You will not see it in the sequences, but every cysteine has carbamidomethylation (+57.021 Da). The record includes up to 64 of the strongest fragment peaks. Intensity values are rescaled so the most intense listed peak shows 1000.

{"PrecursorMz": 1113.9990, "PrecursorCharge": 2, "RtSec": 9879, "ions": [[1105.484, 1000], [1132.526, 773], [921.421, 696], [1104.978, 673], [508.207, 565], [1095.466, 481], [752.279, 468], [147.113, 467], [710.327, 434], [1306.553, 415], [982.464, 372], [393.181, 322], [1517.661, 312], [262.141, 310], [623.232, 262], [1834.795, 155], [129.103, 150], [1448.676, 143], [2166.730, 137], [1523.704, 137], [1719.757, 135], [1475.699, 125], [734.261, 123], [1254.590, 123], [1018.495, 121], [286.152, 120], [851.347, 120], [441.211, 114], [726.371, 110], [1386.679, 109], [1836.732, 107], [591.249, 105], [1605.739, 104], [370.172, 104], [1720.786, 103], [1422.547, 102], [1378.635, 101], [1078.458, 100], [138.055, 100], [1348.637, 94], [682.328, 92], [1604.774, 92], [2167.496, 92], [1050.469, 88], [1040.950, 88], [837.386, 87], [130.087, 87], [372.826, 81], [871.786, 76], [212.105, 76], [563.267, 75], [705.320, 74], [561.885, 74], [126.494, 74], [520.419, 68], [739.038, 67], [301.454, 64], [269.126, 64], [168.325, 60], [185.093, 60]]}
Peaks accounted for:
y1-H2O+: 129.10
y1-NH3+: 130.09
y1+: 147.11
internal PN: 212.11
y2+: 262.14
b2-NH3+: 269.13
b2+: 286.15
y3+: 393.18
y4+: 508.21
b4+: 563.27
y5+: 623.23
a5+: 682.33
b5+: 710.33
y6-H2O+: 734.26
y6+: 752.28
y7+: 851.35
b7+: 921.42
b17++: 1040.95
y9-NH3+: 1078.46
y9+: 1095.47
prec-H2O++: 1104.98
prec-NH3++: 1105.48
b9+: 1132.53
y11+: 1306.55
b12+: 1475.70
y13+: 1517.66
b13+: 1604.77
b14+: 1719.76
b15+: 1834.80
Candidate peptides:
1. ERYNFPNPNPFVEDDMDK, probability 99%
Modifications: none
Chemical formula: C98H139N25O33S
Calculated monoisotopic mass: 2225.9688 Da
Error: +6.6 ppm
Matched intensity: 73%
Bond coverage: 12 of 17
Order not shown by the fragments: E1-R2, Y3-N4, P6-N7, P8-N9, P10-F11

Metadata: organism=Homo sapiens. The protein sample was treated with trypsin for digestion. Tandem mass spectra were obtained by HCD.